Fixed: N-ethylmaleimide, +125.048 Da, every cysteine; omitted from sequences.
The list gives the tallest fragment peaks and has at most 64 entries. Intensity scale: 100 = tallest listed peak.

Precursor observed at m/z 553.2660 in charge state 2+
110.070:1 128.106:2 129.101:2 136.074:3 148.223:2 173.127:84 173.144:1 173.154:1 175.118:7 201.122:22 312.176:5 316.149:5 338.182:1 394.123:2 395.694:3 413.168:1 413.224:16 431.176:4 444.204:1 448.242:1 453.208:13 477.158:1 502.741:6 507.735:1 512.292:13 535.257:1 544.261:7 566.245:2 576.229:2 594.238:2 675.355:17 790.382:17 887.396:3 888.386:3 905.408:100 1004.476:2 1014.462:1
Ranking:
#1 TVDDYVTHR (99%)
Elemental formula: C47H72N14O17
Error: -2.3 ppm
Bond coverage: 8 of 8
Measured neutral mass: 1104.517 Da
Cleavage: one end was not made by the enzyme
Stretches of unproven order: none
Fragment ions:
175.118  y1
312.176  y2
413.224  y3
512.292  y4
675.355  y5
338.182  y5 2+
790.382  y6
395.694  y6 2+
905.408  y7
453.208  y7 2+
1004.476  y8
502.741  y8 2+
201.122  b2
316.149  b3
431.176  b4
594.238  b5
887.396  y7-H2O
888.386  y7-NH3
444.204  y7-H2O 2+
413.168  b4-H2O
576.229  b5-H2O
173.127  a2
566.245  a5
544.261  parent-H2O 2+
394.123  DDY internal
110.070  imm H
136.074  imm Y

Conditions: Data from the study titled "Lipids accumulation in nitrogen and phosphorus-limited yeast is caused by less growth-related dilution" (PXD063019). Species in the dataset: Yarrowia lipolytica and Rhodotorula toruloides. Experimental condition: strain: IFO0880; material: cells; method: label-free data-dependent acquisition, Orbitrap Fusion Lumos. The protease used was trypsin. Peptide fragmentation: HCD.